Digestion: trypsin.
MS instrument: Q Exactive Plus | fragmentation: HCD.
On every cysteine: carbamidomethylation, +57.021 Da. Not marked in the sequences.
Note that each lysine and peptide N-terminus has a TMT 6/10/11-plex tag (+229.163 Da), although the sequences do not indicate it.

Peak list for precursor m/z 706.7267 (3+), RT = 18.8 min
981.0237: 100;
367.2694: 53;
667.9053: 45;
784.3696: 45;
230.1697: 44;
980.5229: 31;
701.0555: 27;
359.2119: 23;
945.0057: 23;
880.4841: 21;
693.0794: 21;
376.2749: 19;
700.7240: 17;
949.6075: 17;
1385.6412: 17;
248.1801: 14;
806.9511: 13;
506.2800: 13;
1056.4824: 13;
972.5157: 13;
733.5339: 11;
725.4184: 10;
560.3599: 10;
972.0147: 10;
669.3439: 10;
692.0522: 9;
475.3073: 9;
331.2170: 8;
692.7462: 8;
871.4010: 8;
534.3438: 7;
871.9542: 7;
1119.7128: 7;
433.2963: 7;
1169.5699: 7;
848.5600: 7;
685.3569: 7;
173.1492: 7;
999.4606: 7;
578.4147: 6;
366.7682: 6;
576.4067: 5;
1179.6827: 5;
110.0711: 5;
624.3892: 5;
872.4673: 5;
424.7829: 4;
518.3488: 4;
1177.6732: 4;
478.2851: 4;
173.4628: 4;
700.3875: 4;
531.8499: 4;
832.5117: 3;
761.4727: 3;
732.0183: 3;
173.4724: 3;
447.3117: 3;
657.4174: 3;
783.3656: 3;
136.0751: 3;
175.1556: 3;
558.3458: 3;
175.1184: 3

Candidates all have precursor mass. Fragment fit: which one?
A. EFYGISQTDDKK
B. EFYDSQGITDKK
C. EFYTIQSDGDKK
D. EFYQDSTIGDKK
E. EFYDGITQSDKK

Answer: B (EFYDSQGITDKK). Number of matched b and y ions: 13 for A, 25 for B, 13 for C, 16 for D and 15 for E.

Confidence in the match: 99%
Peak annotations: 136.08 is immonium Y, 230.17 is whole tag, 331.22 is a1, 359.21 is b1, 367.27 is y2++, 376.27 is y1, 424.78 is y3++, 475.31 is y4++, 478.29 is a2, 506.28 is b2, 531.85 is y5++, 560.36 is y6++, 624.39 is y7++, 667.91 is y8++, 669.34 is b3, 700.72 is p-H2O+++, 701.06 is p-NH3+++, 725.42 is y9++, 733.53 is y2, 784.37 is b4, 806.95 is y10++, 848.56 is y3, 871.40 is b5, 871.95 is b11++, 880.48 is y11++, 949.61 is y4, 999.46 is b6, 1056.48 is b7, 1119.71 is y6, 1169.57 is b8, 1385.64 is b10
Probable second peptide in the scan: NITVGGQGTQAGGAGTSGSGVAGAVTGK, 4+, precursor 705.38. Ions: 433.30 is y2, 534.34 is y3, 558.35 is b3, 657.42 is b4, 761.47 is y6, 832.51 is y7